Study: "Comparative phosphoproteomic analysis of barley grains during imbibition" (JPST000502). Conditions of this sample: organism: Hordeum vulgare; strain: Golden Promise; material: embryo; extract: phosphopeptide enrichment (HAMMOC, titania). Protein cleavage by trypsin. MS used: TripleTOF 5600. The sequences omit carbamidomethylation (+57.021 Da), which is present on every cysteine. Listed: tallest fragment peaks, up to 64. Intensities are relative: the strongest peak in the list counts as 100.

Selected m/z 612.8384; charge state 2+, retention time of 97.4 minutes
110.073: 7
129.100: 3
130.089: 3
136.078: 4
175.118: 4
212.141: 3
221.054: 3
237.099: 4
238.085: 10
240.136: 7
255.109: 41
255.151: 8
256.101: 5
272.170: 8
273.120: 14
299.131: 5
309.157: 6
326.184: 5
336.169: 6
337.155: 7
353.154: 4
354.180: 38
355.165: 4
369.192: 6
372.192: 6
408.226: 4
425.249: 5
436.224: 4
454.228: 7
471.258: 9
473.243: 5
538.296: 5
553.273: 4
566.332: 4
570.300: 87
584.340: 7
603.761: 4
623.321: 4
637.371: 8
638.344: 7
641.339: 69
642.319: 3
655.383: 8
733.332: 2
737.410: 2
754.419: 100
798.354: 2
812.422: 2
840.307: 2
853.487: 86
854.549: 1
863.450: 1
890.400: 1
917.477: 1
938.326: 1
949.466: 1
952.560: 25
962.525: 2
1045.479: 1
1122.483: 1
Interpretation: NGTVVLAPSNPR
Confidence: 99%
Chemical formula: C52H89N17O17; Calculated mass: 1223.6622 Da; Precursor error: +0.0 ppm; Observed mass: 1223.662 Da
Ions assigned:
110.073: 7 (?)
129.100: 3 (?)
130.089: 3 (?)
136.078: 4 (?)
175.118: 4 (y1)
212.141: 3 (?)
221.054: 3 (?)
237.099: 4 (?)
238.085: 10 (?)
240.136: 7 (?)
255.109: 41 (b3-H2O)
255.151: 8 (?)
256.101: 5 (?)
272.170: 8 (y2)
273.120: 14 (b3)
299.131: 5 (?)
309.157: 6 (?)
326.184: 5 (?)
336.169: 6 (?)
337.155: 7 (?)
353.154: 4 (?)
354.180: 38 (b4-H2O)
355.165: 4 (b4-NH3)
369.192: 6 (y3-NH3)
372.192: 6 (b4)
408.226: 4 (?)
425.249: 5 (?)
436.224: 4 (?)
454.228: 7 (b5-NH3)
471.258: 9 (b5)
473.243: 5 (y4)
538.296: 5 (?)
553.273: 4 (y5-NH3)
566.332: 4 (b6-H2O)
570.300: 87 (y5)
584.340: 7 (b6)
603.761: 4 (?)
623.321: 4 (y6-H2O)
637.371: 8 (b7-H2O)
638.344: 7 (b7-NH3)
641.339: 69 (y6)
642.319: 3 (?)
655.383: 8 (b7)
733.332: 2 (?)
737.410: 2 (?)
754.419: 100 (y7)
798.354: 2 (?)
812.422: 2 (?)
840.307: 2 (?)
853.487: 86 (y8)
854.549: 1 (?)
863.450: 1 (?)
890.400: 1 (?)
917.477: 1 (?)
938.326: 1 (?)
949.466: 1 (?)
952.560: 25 (y9)
962.525: 2 (?)
1045.479: 1 (?)
1122.483: 1 (?)